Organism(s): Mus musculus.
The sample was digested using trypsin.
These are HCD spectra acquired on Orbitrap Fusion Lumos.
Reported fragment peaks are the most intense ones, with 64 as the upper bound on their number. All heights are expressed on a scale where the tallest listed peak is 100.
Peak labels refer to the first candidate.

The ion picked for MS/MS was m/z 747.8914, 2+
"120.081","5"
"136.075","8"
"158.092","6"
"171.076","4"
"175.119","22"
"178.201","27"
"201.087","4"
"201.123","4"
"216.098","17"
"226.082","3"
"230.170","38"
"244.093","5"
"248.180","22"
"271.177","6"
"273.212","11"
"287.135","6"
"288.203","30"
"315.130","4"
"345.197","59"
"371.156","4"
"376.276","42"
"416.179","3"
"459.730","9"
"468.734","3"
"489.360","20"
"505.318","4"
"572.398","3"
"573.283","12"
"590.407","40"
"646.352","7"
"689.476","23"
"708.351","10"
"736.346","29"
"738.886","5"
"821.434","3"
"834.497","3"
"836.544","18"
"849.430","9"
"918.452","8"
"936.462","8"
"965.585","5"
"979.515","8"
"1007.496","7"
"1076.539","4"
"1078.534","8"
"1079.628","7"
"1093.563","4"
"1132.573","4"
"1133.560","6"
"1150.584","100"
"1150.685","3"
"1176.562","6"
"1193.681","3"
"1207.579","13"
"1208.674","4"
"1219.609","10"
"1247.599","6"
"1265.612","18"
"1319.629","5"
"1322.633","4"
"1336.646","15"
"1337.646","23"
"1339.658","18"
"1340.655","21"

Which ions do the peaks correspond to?
immonium Y = 136.075; y1-NH3 = 158.092; y1 = 175.119; int. AE = 201.087; int. IS = 201.123; cleaved tag = 230.170; y2-NH3 = 271.177; y2 = 288.203; b1 = 345.197; b4 = 573.283; y6 = 646.352; a5 = 708.351; b5 = 736.346; precursor-H2O²⁺ = 738.886; a6 = 821.434; b6 = 849.430; b7-H2O = 918.452; b7 = 936.462; y9 = 979.515; b8 = 1007.496; y10-NH3 = 1076.539; b9 = 1078.534; y10 = 1093.563; y11-H2O = 1132.573; y11-NH3 = 1133.560; y11 = 1150.584; b10 = 1207.579

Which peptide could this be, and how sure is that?
1. [TMT6plex]-DGNGYISAAELR - near certain, 99%